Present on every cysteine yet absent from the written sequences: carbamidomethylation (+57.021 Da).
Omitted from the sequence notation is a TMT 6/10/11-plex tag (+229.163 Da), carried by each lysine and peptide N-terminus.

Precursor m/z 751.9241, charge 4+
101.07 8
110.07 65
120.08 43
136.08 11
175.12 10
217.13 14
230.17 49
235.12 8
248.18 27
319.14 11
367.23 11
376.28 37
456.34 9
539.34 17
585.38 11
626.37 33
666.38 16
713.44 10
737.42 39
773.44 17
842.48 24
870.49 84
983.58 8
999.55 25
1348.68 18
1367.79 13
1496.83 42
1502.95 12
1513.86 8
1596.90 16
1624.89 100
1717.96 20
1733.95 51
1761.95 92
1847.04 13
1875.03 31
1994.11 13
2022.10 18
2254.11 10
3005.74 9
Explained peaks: y1 +K = 376.28, y2 +Y = 539.34, y3 +S = 626.37, y4 +F = 773.44, y5 +P = 870.49, y6 +L = 983.58, b1 +H = 367.23, b4 +VAE = 666.38, b5 +A = 737.42, b8 +ICK = 1367.79, b9 +E = 1496.83, b10 +Q = 1624.89, b11 +H = 1761.95, b12 +L = 1875.03, b13 +F = 2022.10, a10 = 1596.90, a11 = 1733.95, a12 = 1847.04, a13 = 1994.11, Q immonium = 101.07, H immonium = 110.07, F immonium = 120.08, Y immonium = 136.08, intact tag = 230.17
What it could be:
1) HVAEAICKEQHLFLPFSYK, near certain
Chemical formula: C132[13C]12H221N30[15N]3O34S | Theoretical neutral mass: 3003.6613 Da | Precursor error: +2.0 ppm | Intensity explained: 79% | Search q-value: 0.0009 | Measured neutral mass: 3003.667 Da | Order not fixed by the main ion series: V2-E4, I6-K8

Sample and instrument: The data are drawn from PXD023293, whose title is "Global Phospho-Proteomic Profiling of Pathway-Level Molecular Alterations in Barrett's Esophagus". Sample species: Homo sapiens. Proteolysis was carried out with trypsin. Instrument for these spectra: Q Exactive HF-X. Processing: isotope clusters collapsed and converted to charge 1; other peaks left as measured.